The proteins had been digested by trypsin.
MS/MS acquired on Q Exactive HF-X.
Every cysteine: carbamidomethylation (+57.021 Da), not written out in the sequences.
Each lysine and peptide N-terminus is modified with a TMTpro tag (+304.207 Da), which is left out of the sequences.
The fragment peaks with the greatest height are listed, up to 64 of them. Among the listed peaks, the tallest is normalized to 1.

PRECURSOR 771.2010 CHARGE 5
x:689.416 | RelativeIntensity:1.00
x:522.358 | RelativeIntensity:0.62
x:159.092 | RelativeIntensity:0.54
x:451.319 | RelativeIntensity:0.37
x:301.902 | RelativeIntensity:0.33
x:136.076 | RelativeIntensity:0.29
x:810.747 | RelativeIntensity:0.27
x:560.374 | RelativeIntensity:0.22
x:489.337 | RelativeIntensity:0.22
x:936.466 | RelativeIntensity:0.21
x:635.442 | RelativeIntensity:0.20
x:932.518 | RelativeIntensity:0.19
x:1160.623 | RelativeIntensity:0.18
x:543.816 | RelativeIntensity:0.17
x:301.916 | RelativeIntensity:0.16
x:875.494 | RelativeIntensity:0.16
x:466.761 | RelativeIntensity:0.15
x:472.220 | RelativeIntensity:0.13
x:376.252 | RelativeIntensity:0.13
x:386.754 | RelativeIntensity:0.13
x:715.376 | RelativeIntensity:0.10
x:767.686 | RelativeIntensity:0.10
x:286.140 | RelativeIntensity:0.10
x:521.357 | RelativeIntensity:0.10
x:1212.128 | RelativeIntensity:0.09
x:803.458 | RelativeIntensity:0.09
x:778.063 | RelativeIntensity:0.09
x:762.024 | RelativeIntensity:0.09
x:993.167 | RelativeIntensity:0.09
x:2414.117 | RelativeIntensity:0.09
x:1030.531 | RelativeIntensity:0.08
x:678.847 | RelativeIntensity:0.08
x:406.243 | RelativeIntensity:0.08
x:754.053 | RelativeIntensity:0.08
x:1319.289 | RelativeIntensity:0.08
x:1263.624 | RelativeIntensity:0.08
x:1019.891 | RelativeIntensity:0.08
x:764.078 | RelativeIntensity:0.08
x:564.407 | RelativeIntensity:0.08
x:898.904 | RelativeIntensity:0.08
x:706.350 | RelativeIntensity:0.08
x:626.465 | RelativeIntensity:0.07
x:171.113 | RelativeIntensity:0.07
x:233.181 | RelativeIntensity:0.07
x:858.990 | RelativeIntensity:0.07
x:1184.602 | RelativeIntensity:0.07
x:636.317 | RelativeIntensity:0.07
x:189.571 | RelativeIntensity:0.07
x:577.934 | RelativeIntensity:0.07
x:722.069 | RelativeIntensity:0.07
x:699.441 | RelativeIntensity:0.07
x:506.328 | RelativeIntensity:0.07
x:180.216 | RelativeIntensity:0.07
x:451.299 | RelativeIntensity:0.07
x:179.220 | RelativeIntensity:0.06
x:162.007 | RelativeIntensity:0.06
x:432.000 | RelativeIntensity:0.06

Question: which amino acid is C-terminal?
K (lysine).

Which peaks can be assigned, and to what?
{"136.076": "Imm-Y", "159.092": "Imm-W", "171.113": "GL internal", "286.140": "GLD internal", "376.252": "b1", "386.754": "y4++", "451.319": "y1", "472.220": "WGLD internal", "489.337": "b2", "522.358": "y2", "543.816": "y8++", "560.374": "b3", "635.442": "y3", "689.416": "b4", "706.350": "y17+++", "715.376": "y11++", "810.747": "y20+++", "875.494": "b5", "932.518": "b6", "936.466": "y23+++", "993.167": "y25+++", "1160.623": "b8", "1212.128": "b19++"}

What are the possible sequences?
AIAEWGLDYVVLTSVDRDDMPDGGAEHIAK, near certain, 99%

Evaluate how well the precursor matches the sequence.
Error -0.3 ppm vs. calculated m/z 771.2012.

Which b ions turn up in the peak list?
b1, b2, b3, b4, b5, b6, b8 and b19.